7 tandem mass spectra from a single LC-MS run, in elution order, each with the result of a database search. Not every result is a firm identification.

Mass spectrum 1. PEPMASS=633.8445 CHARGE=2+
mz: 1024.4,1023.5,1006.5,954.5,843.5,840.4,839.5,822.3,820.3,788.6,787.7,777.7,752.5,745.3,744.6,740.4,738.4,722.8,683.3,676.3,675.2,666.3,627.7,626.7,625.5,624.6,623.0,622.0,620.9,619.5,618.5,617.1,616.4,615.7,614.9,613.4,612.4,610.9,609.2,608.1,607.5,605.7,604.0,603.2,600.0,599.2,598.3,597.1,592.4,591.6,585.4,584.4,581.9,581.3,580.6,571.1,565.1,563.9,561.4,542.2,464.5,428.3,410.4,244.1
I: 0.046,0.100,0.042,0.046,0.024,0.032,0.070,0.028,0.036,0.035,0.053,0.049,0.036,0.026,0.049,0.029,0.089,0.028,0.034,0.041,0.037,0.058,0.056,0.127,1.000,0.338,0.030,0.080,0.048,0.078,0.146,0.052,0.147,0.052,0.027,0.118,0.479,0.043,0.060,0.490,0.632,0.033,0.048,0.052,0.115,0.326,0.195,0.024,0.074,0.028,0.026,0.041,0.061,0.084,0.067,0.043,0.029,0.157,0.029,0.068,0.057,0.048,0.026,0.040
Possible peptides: no confident match
Precursor neutral mass: 1265.674 Da

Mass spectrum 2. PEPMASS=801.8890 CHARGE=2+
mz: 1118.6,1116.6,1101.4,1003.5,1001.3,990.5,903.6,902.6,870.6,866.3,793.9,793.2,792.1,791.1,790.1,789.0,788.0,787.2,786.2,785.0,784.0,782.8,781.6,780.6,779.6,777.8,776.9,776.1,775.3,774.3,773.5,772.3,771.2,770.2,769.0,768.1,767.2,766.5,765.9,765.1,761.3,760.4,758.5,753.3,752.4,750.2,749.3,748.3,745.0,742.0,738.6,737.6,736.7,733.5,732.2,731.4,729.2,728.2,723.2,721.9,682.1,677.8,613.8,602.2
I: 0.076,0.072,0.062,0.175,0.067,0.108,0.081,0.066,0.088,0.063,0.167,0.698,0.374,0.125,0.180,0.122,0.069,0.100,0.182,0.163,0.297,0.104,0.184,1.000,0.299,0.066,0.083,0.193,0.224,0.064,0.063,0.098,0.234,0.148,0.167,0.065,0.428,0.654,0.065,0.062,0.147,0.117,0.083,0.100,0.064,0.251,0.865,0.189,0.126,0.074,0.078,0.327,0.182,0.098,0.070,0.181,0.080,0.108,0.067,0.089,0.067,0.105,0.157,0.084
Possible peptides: none found
Precursor neutral mass: 1601.763 Da

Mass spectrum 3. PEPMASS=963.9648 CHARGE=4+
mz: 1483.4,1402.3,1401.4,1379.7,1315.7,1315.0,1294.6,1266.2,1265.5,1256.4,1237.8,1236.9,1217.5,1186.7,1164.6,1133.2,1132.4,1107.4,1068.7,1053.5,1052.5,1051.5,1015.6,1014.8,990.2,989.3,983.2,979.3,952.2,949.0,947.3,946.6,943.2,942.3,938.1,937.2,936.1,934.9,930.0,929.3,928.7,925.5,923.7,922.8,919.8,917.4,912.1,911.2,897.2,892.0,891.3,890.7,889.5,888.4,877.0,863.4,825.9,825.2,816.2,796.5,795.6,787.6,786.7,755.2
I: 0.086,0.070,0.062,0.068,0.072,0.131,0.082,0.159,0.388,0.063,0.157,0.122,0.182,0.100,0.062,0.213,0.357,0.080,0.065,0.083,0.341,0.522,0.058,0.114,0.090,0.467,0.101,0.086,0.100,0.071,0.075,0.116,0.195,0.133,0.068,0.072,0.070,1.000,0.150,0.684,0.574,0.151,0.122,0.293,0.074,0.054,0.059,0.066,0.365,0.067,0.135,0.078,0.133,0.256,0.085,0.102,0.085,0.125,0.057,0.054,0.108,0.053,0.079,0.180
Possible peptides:
- RYGHGVSEEDKGFGPIFEEQPINTIYPEESLEGK picked at isotope +1 45%
- RYGHGVSEEDKGFGPIFEEQ(deam)PINTIYPEESLEGK 25%
- RYGHGVSEEDKGFGPIFEEQPIN(deam)TIYPEESLEGK 10%
- something else 20%
Precursor neutral mass: 3851.830 Da (M+1 peak)
Labelled peaks (first sequence):
- 755.2: b20 3+
- 795.6: y14 2+
- 825.2: b22 3+
- 888.4: y8
- 889.5: y8 isotope
- 897.2: b24 3+
- 934.9: b25 3+
- 946.6: y25 3+
- 1051.5: y9
- 1052.5: y9 isotope
- 1132.4: b20 2+
- 1164.6: y10
- 1265.5: y11
- 1315.7: b12
- 1379.7: y12
- 1401.4: b25 2+

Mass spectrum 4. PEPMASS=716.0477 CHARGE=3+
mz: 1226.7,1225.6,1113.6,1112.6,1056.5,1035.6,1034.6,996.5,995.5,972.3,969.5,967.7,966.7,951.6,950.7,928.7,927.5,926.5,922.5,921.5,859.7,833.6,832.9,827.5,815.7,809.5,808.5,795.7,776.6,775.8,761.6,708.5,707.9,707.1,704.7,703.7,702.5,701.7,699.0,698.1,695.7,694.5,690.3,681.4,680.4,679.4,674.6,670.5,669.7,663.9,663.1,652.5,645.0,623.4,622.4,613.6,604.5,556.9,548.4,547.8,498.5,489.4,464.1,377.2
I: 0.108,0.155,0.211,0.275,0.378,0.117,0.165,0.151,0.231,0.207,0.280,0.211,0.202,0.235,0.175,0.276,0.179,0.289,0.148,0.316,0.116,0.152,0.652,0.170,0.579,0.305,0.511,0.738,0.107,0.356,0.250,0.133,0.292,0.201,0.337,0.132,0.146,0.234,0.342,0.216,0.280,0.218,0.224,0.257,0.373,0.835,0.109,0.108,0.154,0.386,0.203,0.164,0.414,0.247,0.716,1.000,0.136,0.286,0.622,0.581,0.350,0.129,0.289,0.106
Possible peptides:
- (carb)-NSDRTPLVSVLLEGPPHSGK 65%
- something else 35%
Precursor neutral mass: 2145.121 Da
Labelled peaks:
- 556.9: b10 2+
- 613.6: b11 2+
- 622.4: y6
- 623.4: y6 isotope
- 663.9: y19 3+
- 679.4: y7
- 680.4: y7 isotope
- 808.5: y8
- 809.5: y8 isotope
- 827.5: b7
- 921.5: y9
- 922.5: y9 isotope
- 926.5: b8
- 927.5: b8 isotope
- 928.7: b17 2+
- 951.6: y18 2+
- 972.3: b18 2+
- 995.5: b9-H2O or y19 2+
- 1034.6: y10
- 1035.6: y10 isotope
- 1112.6: b10
- 1113.6: b10 isotope
- 1225.6: b11
- 1226.7: b11 isotope

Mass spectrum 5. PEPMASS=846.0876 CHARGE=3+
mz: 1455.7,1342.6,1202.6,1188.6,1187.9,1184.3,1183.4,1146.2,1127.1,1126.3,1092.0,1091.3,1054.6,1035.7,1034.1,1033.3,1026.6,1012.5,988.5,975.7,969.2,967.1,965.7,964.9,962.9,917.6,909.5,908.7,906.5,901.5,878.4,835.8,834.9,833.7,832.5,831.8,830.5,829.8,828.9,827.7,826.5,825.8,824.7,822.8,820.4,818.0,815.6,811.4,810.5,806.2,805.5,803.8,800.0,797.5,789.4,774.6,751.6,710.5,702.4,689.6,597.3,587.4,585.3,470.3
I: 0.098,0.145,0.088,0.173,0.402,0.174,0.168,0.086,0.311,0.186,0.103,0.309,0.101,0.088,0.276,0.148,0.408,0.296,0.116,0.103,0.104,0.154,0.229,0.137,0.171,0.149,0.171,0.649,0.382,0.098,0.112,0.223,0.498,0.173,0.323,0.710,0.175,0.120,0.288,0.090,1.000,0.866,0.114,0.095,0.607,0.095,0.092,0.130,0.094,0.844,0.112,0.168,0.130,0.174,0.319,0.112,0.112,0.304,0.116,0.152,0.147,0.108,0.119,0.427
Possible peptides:
- (carb)-QLADHLGFEFFEASAKDNINVK 70%
- something else 30%
Precursor neutral mass: 2535.241 Da
Labelled peaks:
- 587.4: y5
- 689.6: y18 3+
- 702.4: y6
- 751.6: y20 3+
- 789.4: y21 3+
- 797.5: y14-H2O 2+ or b21 3+
- 806.2: y14 2+
- 830.5: y7
- 901.5: y8
- 908.7: y16 2+
- 964.9: y17 2+
- 975.7: b17 2+
- 988.5: y9
- 1054.6: b9
- 1091.3: y19 2+
- 1146.2: b20 2+
- 1183.4: y21 2+
- 1188.6: y11

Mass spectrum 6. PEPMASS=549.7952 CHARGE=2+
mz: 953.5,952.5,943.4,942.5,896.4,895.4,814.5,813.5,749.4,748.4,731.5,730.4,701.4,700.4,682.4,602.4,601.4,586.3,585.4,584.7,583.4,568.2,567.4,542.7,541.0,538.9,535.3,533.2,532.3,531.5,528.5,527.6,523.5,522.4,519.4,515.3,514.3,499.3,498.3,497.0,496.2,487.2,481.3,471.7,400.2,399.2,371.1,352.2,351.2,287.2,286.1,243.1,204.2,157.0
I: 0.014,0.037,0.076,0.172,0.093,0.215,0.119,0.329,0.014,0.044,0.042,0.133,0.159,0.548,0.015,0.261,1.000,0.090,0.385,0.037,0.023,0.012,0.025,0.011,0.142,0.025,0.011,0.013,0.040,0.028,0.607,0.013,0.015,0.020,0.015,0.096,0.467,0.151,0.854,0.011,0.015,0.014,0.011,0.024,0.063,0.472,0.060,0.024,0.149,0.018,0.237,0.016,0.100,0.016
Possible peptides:
- (carb)-LELVSYFGK 90%
Molecular formula: C52H79N11O15 | Precursor mass error: +0.1 ppm | Bond coverage: 8 of 8 | Precursor neutral mass: 1097.576 Da
Labelled peaks:
- 204.2: y2
- 286.1: b2
- 351.2: y3
- 352.2: y3 isotope
- 399.2: b3
- 400.2: b3 isotope
- 471.7: y8 2+
- 498.3: b4
- 499.3: b4 isotope
- 514.3: y4
- 515.3: y4 isotope
- 541.0: parent-H2O 2+
- 567.4: b5-H2O
- 568.2: b5-H2O isotope
- 583.4: y5-H2O
- 585.4: b5
- 586.3: b5 isotope
- 601.4: y5
- 602.4: y5 isotope
- 700.4: y6
- 701.4: y6 isotope
- 730.4: b6-H2O
- 731.5: b6-H2O isotope
- 748.4: b6
- 749.4: b6 isotope
- 813.5: y7
- 814.5: y7 isotope
- 895.4: b7
- 896.4: b7 isotope
- 942.5: y8
- 943.4: y8 isotope
- 952.5: b8
- 953.5: b8 isotope

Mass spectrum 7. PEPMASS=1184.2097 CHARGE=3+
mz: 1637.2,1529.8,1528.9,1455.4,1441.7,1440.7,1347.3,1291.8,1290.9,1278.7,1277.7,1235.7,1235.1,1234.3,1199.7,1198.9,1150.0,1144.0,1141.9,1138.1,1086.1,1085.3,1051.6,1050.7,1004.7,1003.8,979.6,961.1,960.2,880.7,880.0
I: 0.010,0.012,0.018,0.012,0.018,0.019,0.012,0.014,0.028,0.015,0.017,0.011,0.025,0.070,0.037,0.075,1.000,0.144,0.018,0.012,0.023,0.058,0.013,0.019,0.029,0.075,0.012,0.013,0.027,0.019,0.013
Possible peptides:
- EFIFSELLANLYSC(cam)GDQNTLM(cam)EESAEQAQR 15%
- EFIFSELLANLYSC(cam)GDQNTLMEE(cam)SAEQAQR 5%
- EFIFSELLANLYSC(cam)GDQNTLMEESAE(cam)QAQR 5%
- EFIFSELLANLYSC(cam)GDQNTLME(cam)ESAEQAQR 5%
- something else 70%
Precursor neutral mass: 3549.607 Da
Labelled peaks (first sequence):
- 1150.0: b20-H2O 2+

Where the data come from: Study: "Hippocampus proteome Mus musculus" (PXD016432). The sample originates from Mus musculus. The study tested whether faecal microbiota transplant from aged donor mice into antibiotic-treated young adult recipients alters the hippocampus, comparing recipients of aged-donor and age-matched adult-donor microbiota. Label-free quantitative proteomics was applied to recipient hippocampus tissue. Digestion enzyme: trypsin. How were the spectra acquired? On Orbitrap Fusion ETD, using CID. Low-resolution MS/MS; allow 0.5 m/z on fragment masses.